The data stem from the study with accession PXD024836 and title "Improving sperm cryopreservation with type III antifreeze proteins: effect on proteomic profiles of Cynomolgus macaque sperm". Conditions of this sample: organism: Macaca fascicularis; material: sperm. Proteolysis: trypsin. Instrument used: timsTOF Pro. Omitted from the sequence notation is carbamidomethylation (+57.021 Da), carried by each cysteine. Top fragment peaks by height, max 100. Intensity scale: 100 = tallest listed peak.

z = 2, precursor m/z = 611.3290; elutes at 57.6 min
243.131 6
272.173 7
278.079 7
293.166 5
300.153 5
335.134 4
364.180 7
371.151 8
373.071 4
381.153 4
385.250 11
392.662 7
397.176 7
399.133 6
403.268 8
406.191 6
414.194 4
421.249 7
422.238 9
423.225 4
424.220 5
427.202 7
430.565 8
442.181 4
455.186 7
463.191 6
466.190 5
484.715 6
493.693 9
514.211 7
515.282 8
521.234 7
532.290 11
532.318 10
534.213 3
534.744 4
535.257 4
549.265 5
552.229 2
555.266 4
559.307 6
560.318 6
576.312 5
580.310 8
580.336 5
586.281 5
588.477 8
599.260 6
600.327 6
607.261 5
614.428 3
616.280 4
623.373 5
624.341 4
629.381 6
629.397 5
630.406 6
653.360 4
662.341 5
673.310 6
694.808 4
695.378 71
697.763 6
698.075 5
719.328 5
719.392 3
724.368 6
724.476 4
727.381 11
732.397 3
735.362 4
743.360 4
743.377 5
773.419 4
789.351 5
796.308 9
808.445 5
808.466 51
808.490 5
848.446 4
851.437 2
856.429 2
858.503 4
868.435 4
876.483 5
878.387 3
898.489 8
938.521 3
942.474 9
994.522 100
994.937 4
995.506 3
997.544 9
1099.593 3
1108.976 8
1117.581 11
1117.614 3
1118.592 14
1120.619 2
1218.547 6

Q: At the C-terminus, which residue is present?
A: That is arginine (R).

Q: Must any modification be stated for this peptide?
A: No, none to report.

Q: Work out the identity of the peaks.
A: 994.522 [y8], 695.378 [y5], 808.466 [y6], 385.250 [y3], 532.318 [y4], 673.310 [b6-NH3], 406.191 [int ELY], 424.220 [int LYF], 300.153 [int LGE], 414.194 [b4]

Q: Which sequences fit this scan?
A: NLGELYFLPR
Est. probability: 0.99